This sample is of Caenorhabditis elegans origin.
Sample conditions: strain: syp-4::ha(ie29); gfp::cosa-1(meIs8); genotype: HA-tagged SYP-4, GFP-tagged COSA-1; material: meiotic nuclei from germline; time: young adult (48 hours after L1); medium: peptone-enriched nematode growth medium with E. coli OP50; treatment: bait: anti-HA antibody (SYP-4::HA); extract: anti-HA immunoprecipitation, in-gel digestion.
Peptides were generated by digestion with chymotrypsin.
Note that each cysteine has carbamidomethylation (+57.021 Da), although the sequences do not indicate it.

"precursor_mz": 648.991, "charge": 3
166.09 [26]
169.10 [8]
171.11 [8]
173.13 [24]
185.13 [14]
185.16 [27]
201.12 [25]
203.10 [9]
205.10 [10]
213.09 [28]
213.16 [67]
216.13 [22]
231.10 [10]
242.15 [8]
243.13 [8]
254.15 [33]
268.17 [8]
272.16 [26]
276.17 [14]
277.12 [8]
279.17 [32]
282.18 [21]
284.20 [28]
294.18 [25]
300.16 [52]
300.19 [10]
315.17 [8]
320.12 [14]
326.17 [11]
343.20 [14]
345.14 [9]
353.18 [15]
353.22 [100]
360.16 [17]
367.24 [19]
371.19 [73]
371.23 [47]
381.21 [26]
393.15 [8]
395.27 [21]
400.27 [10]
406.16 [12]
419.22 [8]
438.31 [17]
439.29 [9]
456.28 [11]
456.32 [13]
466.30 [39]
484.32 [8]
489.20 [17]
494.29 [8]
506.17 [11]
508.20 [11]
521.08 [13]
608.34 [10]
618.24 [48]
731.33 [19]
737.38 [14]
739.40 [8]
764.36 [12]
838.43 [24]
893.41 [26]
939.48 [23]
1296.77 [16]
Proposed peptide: FKPDFEEITTENISKF
Assignment confidence: 99%
Formula: C90H133N19O29
Calculated mass: 1943.9517 Da
Share of listed intensity explained: 16%
Bond coverage: 11 of 15
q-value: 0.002
From protein: Protein disulfide-isomerase 2 (pdi-2, Q17770)
Residues: 323-338
Organism: Caenorhabditis elegans
Observed mass: 1943.951 Da
Specificity: one end was not made by the enzyme
Interpreted peaks: 166.09 (y1+), 276.17 (b2+), 294.18 (y2+), 381.21 (y3+), 494.29 (y4+), 608.34 (y5+), 737.38 (y6+), 764.36 (b6+), 838.43 (y7+), 893.41 (b7+), 939.48 (y8+)